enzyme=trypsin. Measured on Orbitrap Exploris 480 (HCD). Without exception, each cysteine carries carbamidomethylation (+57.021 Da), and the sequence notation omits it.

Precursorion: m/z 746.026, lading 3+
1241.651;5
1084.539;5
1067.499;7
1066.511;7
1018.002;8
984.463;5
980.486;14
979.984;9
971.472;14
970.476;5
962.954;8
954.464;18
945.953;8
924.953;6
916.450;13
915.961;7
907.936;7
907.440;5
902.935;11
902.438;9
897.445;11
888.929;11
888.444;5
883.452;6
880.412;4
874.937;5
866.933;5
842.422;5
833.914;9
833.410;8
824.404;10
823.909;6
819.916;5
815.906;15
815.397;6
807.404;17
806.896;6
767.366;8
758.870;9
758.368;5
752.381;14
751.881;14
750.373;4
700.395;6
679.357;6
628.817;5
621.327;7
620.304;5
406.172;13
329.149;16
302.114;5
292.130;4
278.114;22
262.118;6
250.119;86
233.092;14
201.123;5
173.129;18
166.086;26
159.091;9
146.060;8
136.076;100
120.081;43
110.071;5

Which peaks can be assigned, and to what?
- H immonium, 110.071
- F immonium, 120.081
- Y immonium, 136.076
- y1, 166.086
- internal-SL-CO, 173.129
- internal-SL, 201.123
- a2, 250.119
- internal-FN, 262.118
- b2, 278.114
- internal-YQ, 292.130
- y2, 329.149
- b3, 406.172
- b12-H2O++, 758.368
- b12-H2O++ iso1, 758.870
- b12++, 767.366
- b13-NH3++, 815.397
- b13++, 823.909
- b13++ iso1, 824.404
- y13-H2O++, 833.410
- y13-NH3++, 833.914
- y13++, 842.422
- b14-H2O++, 888.444
- b14-NH3++, 888.929
- b14++, 897.445
- y14-NH3++, 907.440
- y14-NH3++ iso1, 907.936
- y14++, 915.961
- b15-NH3++, 945.953
- b15++, 954.464
- y15-NH3++, 971.472
- y15++, 979.984
- y15++ iso1, 980.486
- b8-H2O, 1066.511
- b8-NH3, 1067.499

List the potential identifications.
NYQFDFLRPQHSLFNYF
Assignment confidence: 99%

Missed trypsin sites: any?
Zero.

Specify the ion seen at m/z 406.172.
The peak at m/z 406.172 is the ion b3, which here means the first 3 residues (NYQ), charge 1+.

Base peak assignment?
You are looking at Y immonium at m/z 136.076, which corresponds to the immonium ion of tyrosine.

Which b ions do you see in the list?
b2, b3, b12, b13, b14 and b15.